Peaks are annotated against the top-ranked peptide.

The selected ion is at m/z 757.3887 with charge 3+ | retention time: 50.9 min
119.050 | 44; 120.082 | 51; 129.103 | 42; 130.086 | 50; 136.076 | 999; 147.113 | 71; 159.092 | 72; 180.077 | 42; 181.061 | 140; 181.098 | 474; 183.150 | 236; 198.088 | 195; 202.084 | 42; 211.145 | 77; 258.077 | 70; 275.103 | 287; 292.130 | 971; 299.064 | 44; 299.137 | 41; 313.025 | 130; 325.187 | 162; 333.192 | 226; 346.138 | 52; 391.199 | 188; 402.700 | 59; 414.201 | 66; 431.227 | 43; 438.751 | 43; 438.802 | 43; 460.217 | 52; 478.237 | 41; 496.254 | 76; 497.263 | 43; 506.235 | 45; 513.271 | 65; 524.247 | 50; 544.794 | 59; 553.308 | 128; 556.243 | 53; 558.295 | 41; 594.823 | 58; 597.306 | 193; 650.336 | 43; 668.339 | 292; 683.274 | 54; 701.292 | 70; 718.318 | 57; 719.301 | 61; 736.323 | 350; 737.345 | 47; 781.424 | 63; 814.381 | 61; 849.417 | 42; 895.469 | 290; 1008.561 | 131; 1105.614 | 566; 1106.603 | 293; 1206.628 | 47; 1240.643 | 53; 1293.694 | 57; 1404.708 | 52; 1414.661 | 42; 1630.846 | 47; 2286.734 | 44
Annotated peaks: 147.113 [y1+]; 333.192 [y2+]; 496.254 [y3+]; 597.306 [y4+]; 668.339 [y5+]; 781.424 [y6+]; 895.469 [y7+]; 1008.561 [y8+]; 1105.614 [y9+]; 553.308 [y9++]; 1206.628 [y10+]; 1293.694 [y11+]; 292.130 [b2+]; 391.199 [b3+]; 478.237 [b4+]; 736.323 [b7+]; 849.417 [b8+]; 129.103 [y1-H2O+]; 130.086 [y1-NH3+]; 650.336 [y5-H2O+]; 544.794 [y9-NH3++]; 594.823 [y10-H2O++]; 1404.708 [y12-NH3+]; 275.103 [b2-NH3+]; 460.217 [b4-H2O+]; 718.318 [b7-H2O+]; 719.301 [b7-NH3+]; 183.150 [int(PL-CO)]; 202.084 [int(SN)]; 211.145 [int(PL)]; 325.187 [int(PLN)]; 346.138 [int(SSNG)]; 414.201 [int(QSTP)]; 136.076 [imm. Y]; 159.092 [imm. W]
Putative peptide: YQVSSNGIQSTPLNLATYWK
Estimated probability: 99%
Alternative assignments: none found
Modified residues: none | Theoretical neutral mass: 2269.1379 Da | Mass error: +2.8 ppm | Bond coverage: 16 of 19 | Taxon: Homo sapiens | Measured neutral mass: 2269.144 Da

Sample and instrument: The specimen is from Homo sapiens. The proteins were cleaved with trypsin. Fragmentation = HCD.